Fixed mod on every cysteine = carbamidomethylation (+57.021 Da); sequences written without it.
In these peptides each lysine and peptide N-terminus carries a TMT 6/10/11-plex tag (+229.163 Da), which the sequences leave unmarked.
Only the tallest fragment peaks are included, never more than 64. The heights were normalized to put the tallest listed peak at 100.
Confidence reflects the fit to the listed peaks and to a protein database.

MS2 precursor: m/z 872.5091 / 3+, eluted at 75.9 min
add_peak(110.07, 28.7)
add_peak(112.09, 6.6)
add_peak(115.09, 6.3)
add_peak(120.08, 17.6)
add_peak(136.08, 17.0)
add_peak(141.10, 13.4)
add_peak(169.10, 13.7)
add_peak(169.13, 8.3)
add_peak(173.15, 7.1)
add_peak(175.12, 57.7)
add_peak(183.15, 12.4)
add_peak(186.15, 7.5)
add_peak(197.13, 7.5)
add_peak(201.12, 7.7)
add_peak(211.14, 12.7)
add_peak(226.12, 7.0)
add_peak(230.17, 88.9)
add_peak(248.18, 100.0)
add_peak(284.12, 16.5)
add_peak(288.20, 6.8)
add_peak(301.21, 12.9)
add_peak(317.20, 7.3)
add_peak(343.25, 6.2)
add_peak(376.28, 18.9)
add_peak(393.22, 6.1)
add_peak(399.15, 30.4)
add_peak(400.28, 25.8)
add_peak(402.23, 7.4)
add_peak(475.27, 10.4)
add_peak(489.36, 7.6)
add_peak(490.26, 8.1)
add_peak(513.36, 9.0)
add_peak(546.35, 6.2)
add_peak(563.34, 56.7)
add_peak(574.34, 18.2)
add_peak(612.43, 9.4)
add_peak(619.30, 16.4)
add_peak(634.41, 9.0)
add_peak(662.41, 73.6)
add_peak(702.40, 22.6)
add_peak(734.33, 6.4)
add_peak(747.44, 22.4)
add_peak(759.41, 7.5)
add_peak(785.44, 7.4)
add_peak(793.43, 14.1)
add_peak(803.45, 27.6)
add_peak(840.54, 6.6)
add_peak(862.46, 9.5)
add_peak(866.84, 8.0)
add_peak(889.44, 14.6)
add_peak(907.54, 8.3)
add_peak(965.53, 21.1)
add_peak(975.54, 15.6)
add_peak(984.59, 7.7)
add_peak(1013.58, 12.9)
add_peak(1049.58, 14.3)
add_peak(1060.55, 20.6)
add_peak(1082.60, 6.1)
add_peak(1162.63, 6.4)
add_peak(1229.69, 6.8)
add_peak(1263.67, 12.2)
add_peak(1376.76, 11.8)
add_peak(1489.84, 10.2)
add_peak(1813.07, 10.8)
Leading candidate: STGVQTPIILLTAKDEISDR, probability 0.99
Modified residues: only the fixed ones
Molecular formula: C109[13C]8H201N27[15N]2O37
Calculated monoisotopic mass: 2614.4947 Da
Error: +4.1 ppm
Share of listed intensity explained: 33%
Bonds covered: 14 of 19
From protein: Two component transcriptional regulator, winged helix family (Synpcc7942_1873, Q31M16)
Location: 70-89
Protein's organism: Synechococcus elongatus
Stretches of unproven order: T2-G3, P7-I8, A13-K14, I17-D19
Explained peaks:
* 175.12 = y1
* 490.26 = y4
* 619.30 = y5
* 734.33 = y6
* 1162.63 = y8
* 1263.67 = y9
* 1376.76 = y10
* 1489.84 = y11
* 1813.07 = y14
* 317.20 = b1
* 475.27 = b3
* 574.34 = b4
* 702.40 = b5
* 803.45 = b6
* 1013.58 = b8
* 785.44 = b6-H2O
* 546.35 = a4
* 866.84 = precursor-NH3 3+
* 112.09 = R-NH3 immonium
* 230.17 = intact tag

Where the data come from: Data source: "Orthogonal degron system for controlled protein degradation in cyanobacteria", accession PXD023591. Sampled organism(s): Synechococcus elongatus PCC 7942 = FACHB-805. Sample details: strain: PCC 7942; method: TMT labelling, nanoLC-MS/MS Q Exactive HF-X, HCD DDA; mixed conditions: uninduced, 2 h induced, 4 h induced degron system (3 replicates each). Peptides were produced with trypsin as the protease.